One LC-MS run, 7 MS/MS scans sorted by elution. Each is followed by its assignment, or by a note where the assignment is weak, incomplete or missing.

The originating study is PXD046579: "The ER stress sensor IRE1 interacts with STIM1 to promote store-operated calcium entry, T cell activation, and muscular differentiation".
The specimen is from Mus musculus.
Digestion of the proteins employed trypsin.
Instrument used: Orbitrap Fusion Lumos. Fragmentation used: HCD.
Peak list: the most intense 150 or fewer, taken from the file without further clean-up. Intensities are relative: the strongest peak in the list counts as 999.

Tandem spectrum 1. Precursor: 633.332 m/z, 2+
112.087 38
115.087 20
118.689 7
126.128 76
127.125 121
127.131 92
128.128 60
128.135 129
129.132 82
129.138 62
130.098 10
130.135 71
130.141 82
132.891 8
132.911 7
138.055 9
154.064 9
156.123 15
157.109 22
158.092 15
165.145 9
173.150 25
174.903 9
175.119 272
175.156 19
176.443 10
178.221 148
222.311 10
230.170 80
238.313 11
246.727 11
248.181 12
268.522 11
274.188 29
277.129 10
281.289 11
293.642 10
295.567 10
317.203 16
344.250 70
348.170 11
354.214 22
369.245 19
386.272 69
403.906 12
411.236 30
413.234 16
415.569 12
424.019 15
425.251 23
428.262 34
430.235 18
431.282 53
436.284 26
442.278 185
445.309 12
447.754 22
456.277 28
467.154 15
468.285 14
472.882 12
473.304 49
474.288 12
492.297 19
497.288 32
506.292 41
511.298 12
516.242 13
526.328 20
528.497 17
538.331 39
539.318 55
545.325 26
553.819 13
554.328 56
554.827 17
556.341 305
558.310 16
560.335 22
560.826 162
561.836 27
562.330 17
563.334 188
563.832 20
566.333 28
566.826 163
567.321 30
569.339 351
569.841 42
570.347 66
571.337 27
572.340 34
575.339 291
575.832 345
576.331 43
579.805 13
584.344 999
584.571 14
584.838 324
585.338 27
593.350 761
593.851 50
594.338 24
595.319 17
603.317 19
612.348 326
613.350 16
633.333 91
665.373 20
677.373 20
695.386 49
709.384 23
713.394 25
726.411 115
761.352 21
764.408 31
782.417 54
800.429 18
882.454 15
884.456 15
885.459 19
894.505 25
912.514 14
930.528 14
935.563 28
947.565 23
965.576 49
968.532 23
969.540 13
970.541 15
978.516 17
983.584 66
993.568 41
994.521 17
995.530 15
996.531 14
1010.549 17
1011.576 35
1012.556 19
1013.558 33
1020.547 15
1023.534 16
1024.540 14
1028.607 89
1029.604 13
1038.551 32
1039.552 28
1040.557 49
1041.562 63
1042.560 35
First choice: [TMT6plex]-RST[Phospho]PSGPVR - near certain, 99%
Chemical formula: C47[13C]4H90N16[15N]O18P
Intensity explained: 39%
Interpreted peaks: {"112.087": "R-NH3 immonium", "126.128": "reporter", "127.125": "reporter", "127.131": "reporter", "128.128": "reporter", "128.135": "reporter", "129.132": "reporter", "129.138": "reporter", "130.135": "reporter", "130.141": "reporter", "157.109": "y1-H2O", "158.092": "y1-NH3", "175.119": "y1", "230.170": "whole tag", "274.188": "y2", "354.214": "y3-NH3", "386.272": "b1", "411.236": "y4-NH3", "428.262": "y4", "445.309": "a2", "447.754": "b7-H3PO4²⁺", "456.277": "b2-NH3", "473.304": "b2", "497.288": "y5-H2O", "556.341": "b3-H3PO4", "584.344": "parent-H3PO4²⁺", "594.338": "y6-H2O", "595.319": "y6-NH3", "612.348": "y6", "613.350": "y6 M+1", "633.333": "parent²⁺", "695.386": "y7-H3PO4", "782.417": "y8-H3PO4", "894.505": "b7-H3PO4", "993.568": "b8-H3PO4"}

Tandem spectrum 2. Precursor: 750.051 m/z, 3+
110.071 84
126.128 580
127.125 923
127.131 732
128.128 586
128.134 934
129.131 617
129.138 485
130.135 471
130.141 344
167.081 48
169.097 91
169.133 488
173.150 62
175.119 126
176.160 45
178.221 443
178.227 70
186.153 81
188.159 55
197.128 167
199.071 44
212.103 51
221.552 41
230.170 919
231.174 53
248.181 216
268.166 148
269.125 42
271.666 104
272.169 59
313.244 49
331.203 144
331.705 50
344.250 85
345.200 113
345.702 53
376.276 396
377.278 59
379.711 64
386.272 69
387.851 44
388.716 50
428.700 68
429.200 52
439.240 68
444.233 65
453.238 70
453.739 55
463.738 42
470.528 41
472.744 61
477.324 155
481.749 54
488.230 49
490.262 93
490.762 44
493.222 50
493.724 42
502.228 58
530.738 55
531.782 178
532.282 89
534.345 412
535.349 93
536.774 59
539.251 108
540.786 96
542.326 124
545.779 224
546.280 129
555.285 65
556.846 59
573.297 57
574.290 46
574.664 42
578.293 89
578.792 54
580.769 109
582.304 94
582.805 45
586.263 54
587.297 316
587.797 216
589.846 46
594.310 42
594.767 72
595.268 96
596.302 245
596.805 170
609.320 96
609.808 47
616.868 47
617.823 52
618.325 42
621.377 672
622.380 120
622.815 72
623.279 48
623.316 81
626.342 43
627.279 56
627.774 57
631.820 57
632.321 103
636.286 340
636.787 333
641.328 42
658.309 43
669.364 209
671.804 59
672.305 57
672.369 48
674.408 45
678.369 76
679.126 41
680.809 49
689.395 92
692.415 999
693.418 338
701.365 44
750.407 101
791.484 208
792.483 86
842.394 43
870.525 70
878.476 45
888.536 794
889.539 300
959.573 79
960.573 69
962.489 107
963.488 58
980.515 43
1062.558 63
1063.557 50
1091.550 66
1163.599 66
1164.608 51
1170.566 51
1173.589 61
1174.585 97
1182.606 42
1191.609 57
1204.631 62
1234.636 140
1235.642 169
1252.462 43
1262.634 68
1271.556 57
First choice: [TMT6plex]-RSS[Phospho]FSEGQTAPVASGTK[TMT6plex] - toss-up, 60% / [TMT6plex]-RS[Phospho]SFSEGQTAPVASGTK[TMT6plex] - toss-up, 40%
Localization is not certain.
Interpreted peaks for the leading candidate: {"126.128": "reporter", "127.125": "reporter", "127.131": "reporter", "128.128": "reporter", "128.134": "reporter", "129.131": "reporter", "129.138": "reporter", "130.135": "reporter", "130.141": "reporter", "169.097": "int. AP", "169.133": "int. PV-CO", "197.128": "int. PV", "230.170": "whole tag", "231.174": "whole tag M+1", "268.166": "int. APV", "271.666": "b3-H3PO4²⁺", "272.169": "b3-H3PO4²⁺ M+1", "345.200": "b4-H3PO4²⁺", "345.702": "b4-H3PO4²⁺ M+1", "376.276": "y1", "377.278": "y1 M+1", "386.272": "b1", "388.716": "b5-H3PO4²⁺", "428.700": "b5-H2O²⁺", "429.200": "b5-H2O²⁺ M+1", "453.238": "b6-H3PO4²⁺", "453.739": "b6-H3PO4²⁺ M+1", "477.324": "y2", "481.749": "b7-H3PO4²⁺", "493.222": "b6-H2O²⁺", "493.724": "b6-H2O²⁺ M+1", "502.228": "b6²⁺", "530.738": "b7²⁺", "534.345": "y3", "535.349": "y3 M+1", "542.326": "b3-H3PO4", "545.779": "b8-H3PO4²⁺", "546.280": "b8-H3PO4²⁺ M+1", "594.767": "b8²⁺", "595.268": "b8²⁺ M+1", "596.302": "b9-H3PO4²⁺", "596.805": "b9-H3PO4²⁺ M+1", "621.377": "y4", "622.380": "y4 M+1", "623.279": "b3-NH3", "631.820": "b10-H3PO4²⁺", "636.286": "b9-H2O²⁺", "636.787": "b9-H2O²⁺ M+1", "671.804": "b10-H2O²⁺", "672.305": "b10-H2O²⁺ M+1", "674.408": "y5-H2O", "680.809": "b10²⁺", "689.395": "b4-H3PO4", "692.415": "y5", "693.418": "y5 M+1", "791.484": "y6", "792.483": "y6 M+1", "870.525": "y7-H2O", "888.536": "y7", "889.539": "y7 M+1", "959.573": "y8", "960.573": "y8 M+1", "962.489": "b7-H3PO4", "963.488": "b7-H3PO4 M+1", "1262.634": "b10-H3PO4", "1271.556": "b9-H2O"}

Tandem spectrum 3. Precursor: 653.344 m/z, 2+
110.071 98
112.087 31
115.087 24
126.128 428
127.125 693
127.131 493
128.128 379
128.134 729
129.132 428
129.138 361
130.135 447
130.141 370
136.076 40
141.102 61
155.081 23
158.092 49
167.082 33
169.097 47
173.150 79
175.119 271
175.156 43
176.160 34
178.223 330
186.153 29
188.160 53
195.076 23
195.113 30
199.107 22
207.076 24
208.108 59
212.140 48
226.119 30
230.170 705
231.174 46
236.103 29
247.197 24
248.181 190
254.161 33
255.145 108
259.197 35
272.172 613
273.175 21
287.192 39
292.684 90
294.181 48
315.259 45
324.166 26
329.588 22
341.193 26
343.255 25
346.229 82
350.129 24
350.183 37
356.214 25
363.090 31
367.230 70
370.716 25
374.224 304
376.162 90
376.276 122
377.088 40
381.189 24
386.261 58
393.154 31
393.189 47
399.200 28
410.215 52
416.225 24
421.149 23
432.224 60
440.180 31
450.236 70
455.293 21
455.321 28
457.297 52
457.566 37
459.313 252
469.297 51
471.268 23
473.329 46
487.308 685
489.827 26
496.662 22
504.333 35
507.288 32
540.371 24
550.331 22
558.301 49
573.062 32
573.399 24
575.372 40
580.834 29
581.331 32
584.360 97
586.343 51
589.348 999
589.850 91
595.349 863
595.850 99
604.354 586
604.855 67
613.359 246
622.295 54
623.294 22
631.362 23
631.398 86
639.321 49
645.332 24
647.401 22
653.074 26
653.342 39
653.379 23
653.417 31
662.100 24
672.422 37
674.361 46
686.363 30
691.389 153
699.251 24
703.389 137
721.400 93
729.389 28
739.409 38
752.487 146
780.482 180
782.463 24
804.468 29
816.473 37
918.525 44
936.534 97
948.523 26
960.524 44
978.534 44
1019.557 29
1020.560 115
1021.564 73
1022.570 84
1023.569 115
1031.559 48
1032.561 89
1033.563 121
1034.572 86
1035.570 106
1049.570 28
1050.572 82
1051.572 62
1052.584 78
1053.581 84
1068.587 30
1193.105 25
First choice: [TMT6plex]-GSLPPVSS[Phospho]PR - near certain, 98%
Chemical formula: C51[13C]4H94N14[15N]O19P
Intensity explained: 54%
Interpreted peaks: {"112.087": "R-NH3 immonium", "126.128": "reporter", "127.125": "reporter", "127.131": "reporter", "128.128": "reporter", "128.134": "reporter", "129.132": "reporter", "129.138": "reporter", "130.135": "reporter", "130.141": "reporter", "158.092": "y1-NH3", "175.119": "y1", "230.170": "whole tag", "231.174": "whole tag M+1", "254.161": "y2-H2O", "255.145": "y2-NH3", "259.197": "a1", "272.172": "y2", "273.175": "y2 M+1", "287.192": "b1", "294.181": "int. PPV", "341.193": "y3-H3PO4", "346.229": "a2", "356.214": "b2-H2O", "374.224": "b2", "459.313": "a3", "469.297": "b3-H2O", "487.308": "b3", "584.360": "b4", "604.354": "parent-H3PO4²⁺", "604.855": "parent-H3PO4²⁺ M+1", "653.342": "parent²⁺", "721.400": "y7-H3PO4", "752.487": "a6", "780.482": "b6", "936.534": "b8-H3PO4"}

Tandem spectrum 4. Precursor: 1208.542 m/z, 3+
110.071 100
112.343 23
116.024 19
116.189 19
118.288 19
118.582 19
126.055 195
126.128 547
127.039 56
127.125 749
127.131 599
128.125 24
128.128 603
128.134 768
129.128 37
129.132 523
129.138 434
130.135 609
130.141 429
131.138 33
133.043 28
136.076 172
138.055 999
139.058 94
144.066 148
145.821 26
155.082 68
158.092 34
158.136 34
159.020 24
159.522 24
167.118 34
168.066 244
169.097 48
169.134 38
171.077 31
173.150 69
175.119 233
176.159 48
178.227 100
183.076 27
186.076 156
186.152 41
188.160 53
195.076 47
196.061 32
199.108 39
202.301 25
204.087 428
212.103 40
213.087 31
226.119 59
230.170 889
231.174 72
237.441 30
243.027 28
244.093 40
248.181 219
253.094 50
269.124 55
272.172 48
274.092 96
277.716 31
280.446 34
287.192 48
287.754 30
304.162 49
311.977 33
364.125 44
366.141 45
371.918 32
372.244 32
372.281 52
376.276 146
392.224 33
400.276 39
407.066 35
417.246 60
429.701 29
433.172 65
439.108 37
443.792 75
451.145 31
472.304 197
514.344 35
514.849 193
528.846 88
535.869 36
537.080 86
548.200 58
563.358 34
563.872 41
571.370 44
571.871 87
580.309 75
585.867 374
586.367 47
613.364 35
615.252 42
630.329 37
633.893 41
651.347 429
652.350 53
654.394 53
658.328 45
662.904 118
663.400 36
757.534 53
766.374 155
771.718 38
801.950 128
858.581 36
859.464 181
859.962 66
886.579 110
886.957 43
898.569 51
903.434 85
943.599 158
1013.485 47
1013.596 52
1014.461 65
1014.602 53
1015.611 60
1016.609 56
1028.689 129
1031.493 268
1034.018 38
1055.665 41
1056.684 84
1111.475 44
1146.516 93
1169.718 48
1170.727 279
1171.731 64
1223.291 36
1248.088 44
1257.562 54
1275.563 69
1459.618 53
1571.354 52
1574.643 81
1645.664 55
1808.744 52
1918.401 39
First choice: [TMT6plex]-GLK[TMT6plex]EGINPGYDDYADS[Phospho]DEDQHDAYLER - near certain, 99%
Chemical formula: C147[13C]8H230N37[15N]2O59P
Intensity explained: 67%
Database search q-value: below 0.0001
Interpreted peaks: {"110.071": "H immonium", "126.128": "reporter", "127.125": "reporter", "127.131": "reporter", "128.125": "reporter", "128.128": "reporter", "128.134": "reporter", "129.128": "reporter", "129.132": "reporter", "129.138": "reporter", "130.135": "reporter", "130.141": "reporter", "131.138": "reporter", "136.076": "Y immonium", "155.082": "int. PG", "158.092": "y1-NH3", "175.119": "y1", "212.103": "int. NP", "230.170": "whole tag", "231.174": "whole tag M+1", "244.093": "int. DQ", "253.094": "int. HD", "269.124": "int. NPG", "287.192": "b1", "304.162": "y2", "372.281": "a2", "400.276": "b2", "417.246": "y3", "433.172": "int. PGYD", "443.792": "b4²⁺", "451.145": "int. GYDD", "472.304": "b5²⁺", "528.846": "b6²⁺", "548.200": "int. PGYDD", "580.309": "y4", "585.867": "b7²⁺", "586.367": "b7²⁺ M+1", "651.347": "y5", "652.350": "y5 M+1", "654.394": "b9-NH3²⁺", "662.904": "b9²⁺", "663.400": "b9²⁺ M+1", "757.534": "b3", "766.374": "y6", "801.950": "b11²⁺", "858.581": "a4", "859.464": "b12²⁺", "859.962": "b12²⁺ M+1", "886.579": "b4", "903.434": "y7", "943.599": "b5", "1013.485": "y8-H2O", "1014.461": "y8-NH3", "1028.689": "a6", "1031.493": "y8", "1034.018": "b15²⁺", "1056.684": "b6", "1146.516": "y9", "1170.727": "b7", "1171.731": "b7 M+1", "1248.088": "b19-H3PO4²⁺", "1257.562": "y10-H2O", "1275.563": "y10", "1459.618": "y12-H3PO4", "1574.643": "y13-H3PO4", "1645.664": "y14-H3PO4", "1808.744": "y15-H3PO4"}

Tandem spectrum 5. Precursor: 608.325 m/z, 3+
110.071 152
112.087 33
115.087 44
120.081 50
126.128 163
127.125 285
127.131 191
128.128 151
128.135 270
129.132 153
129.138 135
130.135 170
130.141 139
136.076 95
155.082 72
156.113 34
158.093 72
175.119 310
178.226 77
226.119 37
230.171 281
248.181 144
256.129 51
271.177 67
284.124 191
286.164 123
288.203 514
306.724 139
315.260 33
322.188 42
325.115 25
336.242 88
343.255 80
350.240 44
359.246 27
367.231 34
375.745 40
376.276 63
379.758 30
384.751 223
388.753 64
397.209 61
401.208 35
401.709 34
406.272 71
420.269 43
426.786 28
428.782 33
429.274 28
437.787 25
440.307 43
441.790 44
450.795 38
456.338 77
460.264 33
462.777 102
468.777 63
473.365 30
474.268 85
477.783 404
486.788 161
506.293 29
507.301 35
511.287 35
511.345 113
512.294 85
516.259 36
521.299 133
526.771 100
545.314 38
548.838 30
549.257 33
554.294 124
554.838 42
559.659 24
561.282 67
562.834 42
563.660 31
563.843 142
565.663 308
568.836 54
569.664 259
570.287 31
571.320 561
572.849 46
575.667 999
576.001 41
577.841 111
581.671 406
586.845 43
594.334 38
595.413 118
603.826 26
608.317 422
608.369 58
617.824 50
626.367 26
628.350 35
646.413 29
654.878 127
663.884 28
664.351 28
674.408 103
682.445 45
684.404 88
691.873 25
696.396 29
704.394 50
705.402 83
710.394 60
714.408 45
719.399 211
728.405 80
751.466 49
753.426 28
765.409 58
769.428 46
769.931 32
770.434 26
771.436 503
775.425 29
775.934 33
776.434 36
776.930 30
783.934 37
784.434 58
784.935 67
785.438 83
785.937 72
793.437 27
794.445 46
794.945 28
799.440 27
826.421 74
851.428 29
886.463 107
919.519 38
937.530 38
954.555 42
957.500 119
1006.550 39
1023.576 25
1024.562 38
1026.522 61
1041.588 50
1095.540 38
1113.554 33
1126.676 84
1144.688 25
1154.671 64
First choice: [TMT6plex]-LLRSS[Phospho]ADSLPGELR - near certain, 98%
Chemical formula: C72[13C]4H133N21[15N]O27P
Intensity explained: 59%
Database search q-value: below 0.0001
Interpreted peaks: {"112.087": "R-NH3 immonium", "126.128": "reporter", "127.125": "reporter", "127.131": "reporter", "128.128": "reporter", "128.135": "reporter", "129.132": "reporter", "129.138": "reporter", "130.135": "reporter", "130.141": "reporter", "155.082": "int. PG", "158.093": "y1-NH3", "175.119": "y1", "230.171": "whole tag", "271.177": "y2-NH3", "284.124": "int. PGE", "286.164": "y5²⁺", "288.203": "y2", "306.724": "b3²⁺", "315.260": "a1", "343.255": "b1", "350.240": "b4²⁺", "384.751": "b5-H3PO4²⁺", "397.209": "int. LPGE", "420.269": "b6-H3PO4²⁺", "456.338": "b2", "474.268": "y4", "477.783": "b7-H3PO4²⁺", "521.299": "b8-H3PO4²⁺", "526.771": "b7²⁺", "554.294": "y5-NH3", "561.282": "b8-H2O²⁺", "570.287": "b8²⁺", "571.320": "y5", "575.667": "parent-H3PO4³⁺", "576.001": "parent-H3PO4³⁺ M+1", "577.841": "b9-H3PO4²⁺", "595.413": "b3-NH3", "617.824": "b9-H2O²⁺", "626.367": "b10-H3PO4²⁺", "654.878": "b11-H3PO4²⁺", "682.445": "b4-NH3", "684.404": "y6", "691.873": "y13-H3PO4²⁺", "719.399": "b12-H3PO4²⁺", "753.426": "y7-H2O", "771.436": "y7", "775.934": "b13-H3PO4²⁺", "776.434": "b13-H3PO4²⁺ M+1", "776.930": "b13-H3PO4²⁺ M+2", "886.463": "y8", "954.555": "b7-H3PO4", "957.500": "y9", "1026.522": "y10-H3PO4", "1041.588": "b8-H3PO4", "1113.554": "y11-H3PO4", "1154.671": "b9-H3PO4"}

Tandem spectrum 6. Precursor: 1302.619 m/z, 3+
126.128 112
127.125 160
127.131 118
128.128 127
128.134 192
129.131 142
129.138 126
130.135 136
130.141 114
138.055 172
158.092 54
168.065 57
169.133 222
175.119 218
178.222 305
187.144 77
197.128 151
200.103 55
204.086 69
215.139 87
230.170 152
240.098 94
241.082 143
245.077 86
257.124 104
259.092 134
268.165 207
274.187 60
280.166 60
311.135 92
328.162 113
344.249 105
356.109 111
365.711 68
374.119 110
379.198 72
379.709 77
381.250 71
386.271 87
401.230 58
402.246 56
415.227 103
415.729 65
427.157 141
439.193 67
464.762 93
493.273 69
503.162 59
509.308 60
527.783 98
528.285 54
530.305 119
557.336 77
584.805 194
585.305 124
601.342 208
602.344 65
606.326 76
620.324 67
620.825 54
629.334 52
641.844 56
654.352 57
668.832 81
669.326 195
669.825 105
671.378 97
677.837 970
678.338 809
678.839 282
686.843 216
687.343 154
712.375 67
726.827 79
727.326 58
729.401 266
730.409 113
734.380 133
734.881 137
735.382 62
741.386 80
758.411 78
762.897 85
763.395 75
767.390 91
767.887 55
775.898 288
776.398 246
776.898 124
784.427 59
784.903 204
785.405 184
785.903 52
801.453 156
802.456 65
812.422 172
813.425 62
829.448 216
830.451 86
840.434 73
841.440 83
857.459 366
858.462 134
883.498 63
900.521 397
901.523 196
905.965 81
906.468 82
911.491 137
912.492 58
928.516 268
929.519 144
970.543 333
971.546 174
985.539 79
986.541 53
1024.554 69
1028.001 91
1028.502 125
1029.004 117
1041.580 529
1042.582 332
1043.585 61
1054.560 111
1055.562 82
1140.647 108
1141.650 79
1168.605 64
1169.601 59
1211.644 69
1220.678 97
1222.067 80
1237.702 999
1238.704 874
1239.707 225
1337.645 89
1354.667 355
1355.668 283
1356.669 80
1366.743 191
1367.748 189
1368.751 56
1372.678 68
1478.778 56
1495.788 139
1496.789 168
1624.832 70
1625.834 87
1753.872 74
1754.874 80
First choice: [TMT6plex]-RGNNSAVGS[Phospho]NADLTIEEDEEEEPVALQQAQQVR - near certain, 99%
Chemical formula: C154[13C]4H259N47[15N]O65P
Intensity explained: 83%
Interpreted peaks: {"126.128": "reporter", "127.125": "reporter", "127.131": "reporter", "128.128": "reporter", "128.134": "reporter", "129.131": "reporter", "129.138": "reporter", "130.135": "reporter", "130.141": "reporter", "158.092": "y1-NH3", "169.133": "int. PV-CO", "175.119": "y1", "187.144": "int. LT-CO", "197.128": "int. PV", "200.103": "int. QA", "215.139": "int. LT", "230.170": "whole tag", "241.082": "int. EE-H2O", "245.077": "int. ED", "257.124": "int. QQ", "259.092": "int. EE", "268.165": "int. PVA", "274.187": "y2", "328.162": "int. QQA", "356.109": "int. EED-H2O", "374.119": "int. EED", "379.709": "b5²⁺", "381.250": "int. PVAL", "386.271": "b1", "402.246": "y3", "415.227": "b6²⁺", "415.729": "b6²⁺ M+1", "464.762": "b7²⁺", "493.273": "b8²⁺", "503.162": "int. EEDE", "509.308": "int. PVALQ", "527.783": "b9-H3PO4²⁺", "528.285": "b9-H3PO4²⁺ M+1", "530.305": "y4", "557.336": "b3", "584.805": "b10-H3PO4²⁺", "585.305": "b10-H3PO4²⁺ M+1", "601.342": "y5", "602.344": "y5 M+1", "620.324": "b11-H3PO4²⁺", "620.825": "b11-H3PO4²⁺ M+1", "654.352": "b4-NH3", "671.378": "b4", "677.837": "b12-H3PO4²⁺", "678.338": "b12-H3PO4²⁺ M+1", "678.839": "b12-H3PO4²⁺ M+2", "712.375": "y6-NH3", "726.827": "b12²⁺", "727.326": "b12²⁺ M+1", "729.401": "y6", "730.409": "y6 M+1", "734.380": "b13-H3PO4²⁺", "734.881": "b13-H3PO4²⁺ M+1", "735.382": "b13-H3PO4²⁺ M+2", "741.386": "b5-NH3", "758.411": "b5", "784.903": "b14-H3PO4²⁺", "785.405": "b14-H3PO4²⁺ M+1", "785.903": "b14-H3PO4²⁺ M+2", "801.453": "a6", "802.456": "a6 M+1", "812.422": "b6-NH3", "813.425": "b6-NH3 M+1", "829.448": "b6", "830.451": "b6 M+1", "840.434": "y7-NH3", "841.440": "b15-H3PO4²⁺", "857.459": "y7", "858.462": "y7 M+1", "900.521": "a7", "901.523": "a7 M+1", "905.965": "b16-H3PO4²⁺", "906.468": "b16-H3PO4²⁺ M+1", "911.491": "b7-NH3", "912.492": "b7-NH3 M+1", "928.516": "b7", "929.519": "b7 M+1", "970.543": "y8", "971.546": "y8 M+1", "985.539": "b8", "986.541": "b8 M+1", "1024.554": "y9-NH3", "1028.001": "b18-H3PO4²⁺", "1028.502": "b18-H3PO4²⁺ M+1", "1029.004": "b18-H3PO4²⁺ M+2", "1041.580": "y9", "1042.582": "y9 M+1", "1043.585": "y9 M+2", "1054.560": "b9-H3PO4", "1055.562": "b9-H3PO4 M+1", "1140.647": "y10", "1141.650": "y10 M+1", "1168.605": "b10-H3PO4", "1169.601": "b10-H3PO4 M+1", "1220.678": "y11-NH3", "1237.702": "y11", "1238.704": "y11 M+1", "1239.707": "y11 M+2", "1354.667": "b12-H3PO4", "1355.668": "b12-H3PO4 M+1", "1356.669": "b12-H3PO4 M+2", "1366.743": "y12", "1367.748": "y12 M+1", "1368.751": "y12 M+2", "1495.788": "y13", "1496.789": "y13 M+1", "1624.832": "y14", "1625.834": "y14 M+1", "1753.872": "y15", "1754.874": "y15 M+1"}

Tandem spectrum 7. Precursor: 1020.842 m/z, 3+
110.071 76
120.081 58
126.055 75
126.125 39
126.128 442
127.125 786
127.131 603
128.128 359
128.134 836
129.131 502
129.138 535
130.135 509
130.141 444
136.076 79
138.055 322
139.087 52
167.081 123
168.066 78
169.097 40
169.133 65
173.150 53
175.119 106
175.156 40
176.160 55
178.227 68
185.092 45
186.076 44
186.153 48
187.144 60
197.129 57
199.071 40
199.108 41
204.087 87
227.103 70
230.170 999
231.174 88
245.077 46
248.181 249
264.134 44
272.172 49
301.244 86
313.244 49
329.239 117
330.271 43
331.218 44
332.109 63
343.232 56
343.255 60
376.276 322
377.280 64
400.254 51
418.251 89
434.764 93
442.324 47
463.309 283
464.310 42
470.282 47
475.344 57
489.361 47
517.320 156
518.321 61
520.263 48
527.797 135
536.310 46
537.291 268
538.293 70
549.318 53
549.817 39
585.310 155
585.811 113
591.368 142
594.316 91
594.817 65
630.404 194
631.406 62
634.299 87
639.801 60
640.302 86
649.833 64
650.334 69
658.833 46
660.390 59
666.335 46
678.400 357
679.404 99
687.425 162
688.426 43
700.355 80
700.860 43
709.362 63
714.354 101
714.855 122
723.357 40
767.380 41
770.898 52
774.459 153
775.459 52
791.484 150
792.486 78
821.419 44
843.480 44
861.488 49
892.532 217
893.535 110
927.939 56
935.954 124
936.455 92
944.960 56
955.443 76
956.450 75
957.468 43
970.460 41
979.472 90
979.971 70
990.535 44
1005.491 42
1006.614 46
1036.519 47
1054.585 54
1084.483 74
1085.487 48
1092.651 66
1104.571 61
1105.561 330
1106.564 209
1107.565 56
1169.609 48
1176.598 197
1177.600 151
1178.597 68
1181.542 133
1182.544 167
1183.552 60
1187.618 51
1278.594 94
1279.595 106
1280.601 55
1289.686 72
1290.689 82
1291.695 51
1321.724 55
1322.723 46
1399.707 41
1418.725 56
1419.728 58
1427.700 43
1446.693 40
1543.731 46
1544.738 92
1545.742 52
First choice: [TMT6plex]-VLSRNS[Phospho]ADDEELTNDSLTLSQSK[TMT6plex] - very likely, 95%
Chemical formula: C118[13C]8H213N32[15N]2O51P
Intensity explained: 58%
Interpreted peaks: {"126.125": "reporter", "126.128": "reporter", "127.125": "reporter", "127.131": "reporter", "128.128": "reporter", "128.134": "reporter", "129.131": "reporter", "129.138": "reporter", "130.135": "reporter", "130.141": "reporter", "230.170": "whole tag", "231.174": "whole tag M+1", "301.244": "a1", "329.239": "b1", "343.232": "b4²⁺", "376.276": "y1", "377.280": "y1 M+1", "400.254": "b5²⁺", "434.764": "b6-H3PO4²⁺", "442.324": "b2", "463.309": "y2", "464.310": "y2 M+1", "470.282": "b7-H3PO4²⁺", "527.797": "b8-H3PO4²⁺", "585.310": "b9-H3PO4²⁺", "585.811": "b9-H3PO4²⁺ M+1", "591.368": "y3", "634.299": "b9²⁺", "649.833": "b10-H3PO4²⁺", "650.334": "b10-H3PO4²⁺ M+1", "660.390": "y4-H2O", "678.400": "y4", "679.404": "y4 M+1", "714.354": "b11-H3PO4²⁺", "714.855": "b11-H3PO4²⁺ M+1", "770.898": "b12-H3PO4²⁺", "774.459": "y5-NH3", "775.459": "y5-NH3 M+1", "791.484": "y5", "792.486": "y5 M+1", "821.419": "b13-H3PO4²⁺", "892.532": "y6", "893.535": "y6 M+1", "935.954": "b15-H3PO4²⁺", "936.455": "b15-H3PO4²⁺ M+1", "979.472": "b16-H3PO4²⁺", "979.971": "b16-H3PO4²⁺ M+1", "1054.585": "b8-H3PO4", "1092.651": "y8", "1169.609": "b9-H3PO4", "1321.724": "y10", "1322.723": "y10 M+1", "1427.700": "b11-H3PO4"}